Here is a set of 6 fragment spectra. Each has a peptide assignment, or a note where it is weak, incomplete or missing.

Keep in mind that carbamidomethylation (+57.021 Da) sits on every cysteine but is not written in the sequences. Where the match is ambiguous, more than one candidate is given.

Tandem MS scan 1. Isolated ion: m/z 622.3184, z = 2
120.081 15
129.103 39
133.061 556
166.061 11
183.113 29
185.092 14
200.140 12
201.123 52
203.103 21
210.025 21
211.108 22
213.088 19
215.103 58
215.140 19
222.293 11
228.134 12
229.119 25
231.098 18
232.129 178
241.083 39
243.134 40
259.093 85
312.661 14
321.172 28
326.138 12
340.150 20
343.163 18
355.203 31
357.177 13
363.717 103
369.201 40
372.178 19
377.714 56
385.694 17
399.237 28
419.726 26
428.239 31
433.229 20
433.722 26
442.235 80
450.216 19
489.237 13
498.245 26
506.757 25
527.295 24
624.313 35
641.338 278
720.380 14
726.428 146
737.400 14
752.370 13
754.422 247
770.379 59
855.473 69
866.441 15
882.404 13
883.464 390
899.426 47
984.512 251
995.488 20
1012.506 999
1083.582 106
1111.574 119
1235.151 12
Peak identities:
- b9, 1012.506
- y1, 133.061
- b8, 883.464
- b6, 641.338
- a9, 984.512
- b7, 754.422
- y2, 232.129
- a7, 726.428
- b10, 1111.574
- a10, 1083.582
- internal EE, 259.093
- b8++, 442.235
- a8, 855.473
- y2-NH3, 215.103
- b7++, 377.714
- internal EV-CO, 201.123
- b7-NH3++, 369.201
- b2, 243.134
- internal EE-H2O, 241.083
- b6-NH3, 624.313
- b6++, 321.172
- b3, 399.237
- b9-NH3++, 498.245
- b8-NH3++, 433.722
- b9++, 506.757
- internal EV, 229.119
- b5, 527.295
- internal EV-H2O, 211.108
- b9-NH3, 995.488
- b8-H2O++, 433.229
- internal IEE, 372.178
- a2, 215.140
- internal EE-CO, 231.098
- y3-H2O, 343.163
- b8-NH3, 866.441
- b7-NH3, 737.400
- b6-NH3++, 312.661
- internal NIE, 357.177
- internal NI, 228.134
- internal NI-CO, 200.140
Best candidate: LERGANIEEVN, 50%; IERGANLEEVN, 50%
The sequence fits with Ile and with Leu.
Observed mass: 1242.622 Da

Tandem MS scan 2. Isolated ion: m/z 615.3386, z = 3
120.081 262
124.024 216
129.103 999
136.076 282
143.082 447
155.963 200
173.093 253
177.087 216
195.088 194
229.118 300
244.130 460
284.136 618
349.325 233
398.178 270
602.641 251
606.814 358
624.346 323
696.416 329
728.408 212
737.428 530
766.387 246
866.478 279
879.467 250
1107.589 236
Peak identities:
- y3, 284.136
- y7, 737.428
- b3, 244.130
- b2, 143.082
- y6, 624.346
- internal VE, 229.118
- y8, 866.478
- y4, 398.178
- internal AT, 173.093
- b9, 879.467
- b8, 766.387
- b11, 1107.589
- y13-NH3++, 728.408
- internal GH, 195.088
Best candidate: AATAGHEKIVEILLNHGA, 99%
Mods: none
Molecular formula: C81H134N24O25
Error: -0.7 ppm
Matched intensity: 58%
Protein's organism: Trichoplusia ni
Observed mass: 1842.994 Da

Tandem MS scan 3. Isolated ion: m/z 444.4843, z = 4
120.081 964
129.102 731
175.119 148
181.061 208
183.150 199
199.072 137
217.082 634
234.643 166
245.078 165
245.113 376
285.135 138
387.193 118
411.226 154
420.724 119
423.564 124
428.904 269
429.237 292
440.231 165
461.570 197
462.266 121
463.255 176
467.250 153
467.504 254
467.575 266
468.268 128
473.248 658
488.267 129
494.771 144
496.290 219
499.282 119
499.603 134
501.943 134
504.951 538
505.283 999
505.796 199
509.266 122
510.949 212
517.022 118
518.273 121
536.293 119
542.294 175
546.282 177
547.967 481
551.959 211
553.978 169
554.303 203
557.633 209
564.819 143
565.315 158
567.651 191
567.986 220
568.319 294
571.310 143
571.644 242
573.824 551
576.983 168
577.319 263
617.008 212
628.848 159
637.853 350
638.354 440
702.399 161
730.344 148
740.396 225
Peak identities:
- b11+++, 473.248
- a2, 217.082
- y9++, 573.824
- y10++ iso1, 638.354
- y2, 245.113
- y10++, 637.853
- y6, 740.396
- y4-H2O, 496.290
- b12+++, 510.949
- y13+++, 553.978
- p-NH3++++, 440.231
- b2, 245.078
- y10-H2O++, 628.848
- y9-NH3++, 565.315
- y9-H2O++, 564.819
- y11+++, 468.268
- b8-H2O++, 509.266
- b8++, 518.273
Best candidate: DEQKQHRLPERLPE, 99%
Mods: none
Molecular formula: C75H123N25O25
Error: -2.3 ppm
Matched intensity: 31%
Protein's organism: Trichoplusia ni
Observed mass: 1773.908 Da

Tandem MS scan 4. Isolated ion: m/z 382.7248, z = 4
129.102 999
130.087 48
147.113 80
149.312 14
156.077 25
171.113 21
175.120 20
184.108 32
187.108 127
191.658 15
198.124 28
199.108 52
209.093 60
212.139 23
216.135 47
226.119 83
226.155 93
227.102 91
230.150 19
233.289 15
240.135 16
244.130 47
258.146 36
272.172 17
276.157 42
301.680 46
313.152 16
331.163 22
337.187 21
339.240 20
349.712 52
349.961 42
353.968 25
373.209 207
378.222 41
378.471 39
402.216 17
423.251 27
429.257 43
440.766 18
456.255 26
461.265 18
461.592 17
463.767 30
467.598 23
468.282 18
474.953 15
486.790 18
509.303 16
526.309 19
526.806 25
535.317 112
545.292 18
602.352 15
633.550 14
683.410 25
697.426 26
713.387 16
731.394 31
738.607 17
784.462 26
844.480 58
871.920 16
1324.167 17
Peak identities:
- y1-H2O, 129.102
- y3, 373.209
- y3++, 187.108
- y9++, 535.317
- b2-NH3, 227.102
- b2-H2O, 226.119
- y1, 147.113
- y7, 844.480
- y1-NH3, 130.087
- b2, 244.130
- a2, 216.135
- y5++, 301.680
- y2, 276.157
- p-H2O++++, 378.222
- p-NH3++++, 378.471
- y2-H2O, 258.146
- y6, 731.394
- b8++, 463.767
- internal PKIETK, 697.426
- y9-NH3++, 526.806
- y12++++, 353.968
- b3, 331.163
- internal PKI, 339.240
- y9-H2O++, 526.309
- internal PKIE, 468.282
- b12+++, 461.265
- y8++, 486.790
- y6-H2O, 713.387
- b3-H2O, 313.152
- y5, 602.352
Best candidate: DKSKPKIETKPEK, 99%
Mods: none
Molecular formula: C67H118N18O22
Error: +2.1 ppm
Matched intensity: 73%
Protein's organism: Trichoplusia ni
Observed mass: 1526.870 Da

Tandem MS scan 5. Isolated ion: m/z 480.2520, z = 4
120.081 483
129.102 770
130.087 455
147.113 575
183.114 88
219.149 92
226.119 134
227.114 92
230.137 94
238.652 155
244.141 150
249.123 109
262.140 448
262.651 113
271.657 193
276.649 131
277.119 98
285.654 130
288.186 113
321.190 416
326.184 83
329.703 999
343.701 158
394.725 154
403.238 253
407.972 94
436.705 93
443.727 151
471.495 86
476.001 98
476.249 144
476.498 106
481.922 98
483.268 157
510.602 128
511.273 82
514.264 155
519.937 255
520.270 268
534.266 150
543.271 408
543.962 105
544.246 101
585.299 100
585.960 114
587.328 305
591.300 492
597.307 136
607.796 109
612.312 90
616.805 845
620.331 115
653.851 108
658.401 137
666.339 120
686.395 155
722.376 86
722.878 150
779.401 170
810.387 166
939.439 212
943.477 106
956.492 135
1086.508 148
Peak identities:
- y10++, 616.805
- y1-H2O, 129.102
- y1, 147.113
- b15+++, 591.300
- immonium F, 120.081
- y1-NH3, 130.087
- y2, 262.140
- y9++, 543.271
- b5, 587.328
- b13+++ iso1, 520.270
- b13+++, 519.937
- b13++, 779.401
- b6++, 343.701
- b6, 686.395
- y9-H2O++, 534.266
- b12++ iso1, 722.878
- b2, 244.141
- p-NH3++++ iso1, 476.249
- a6, 658.401
- y8, 956.492
- b5-NH3++, 285.654
- y11++, 666.339
- y10-H2O++, 607.796
- internal FE-CO, 249.123
- b11++, 653.851
- p-NH3++++ iso2, 476.498
- internal FE, 277.119
- b12+++, 481.922
- p-NH3++++, 476.001
- b4++, 230.137
- b2-NH3, 227.114
- y5, 612.312
- b12++, 722.376
Best candidate: SRKSQVFESTRHNVDK, 99%
Mods: none
Molecular formula: C80H132N28O27
Error: -1.4 ppm
Matched intensity: 61%
Protein's organism: Trichoplusia ni
Observed mass: 1916.979 Da

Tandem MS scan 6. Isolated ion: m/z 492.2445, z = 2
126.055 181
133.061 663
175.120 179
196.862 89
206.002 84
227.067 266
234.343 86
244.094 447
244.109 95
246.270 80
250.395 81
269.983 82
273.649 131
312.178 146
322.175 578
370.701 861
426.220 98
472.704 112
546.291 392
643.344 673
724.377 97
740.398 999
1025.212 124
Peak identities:
- y6, 740.398
- y6++, 370.701
- y5, 643.344
- y5++, 322.175
- b2, 244.094
- y4, 546.291
- b2-NH3, 227.067
- y1, 175.120
- y2, 312.178
- y4++, 273.649
- y7-NH3++, 426.220
Best candidate: DQPPPHHR, 99%
Mods: none
Molecular formula: C42H62N16O12
Error: +1.2 ppm
Matched intensity: 73%
Protein's organism: Trichoplusia ni
Observed mass: 982.474 Da

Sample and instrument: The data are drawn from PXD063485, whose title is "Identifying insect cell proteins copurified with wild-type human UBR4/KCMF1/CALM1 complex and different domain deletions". The sample comes from Trichoplusia ni. Sample details: strain: High Five cells; material: purified recombinant human UBR4/KCMF1/CALM1 complex with copurified insect proteins; extract: HisTrap affinity and size-exclusion purification. Protease for the digest: Asp-N. The mass spectrometer used was Orbitrap Exploris 480, with HCD as the fragmentation method.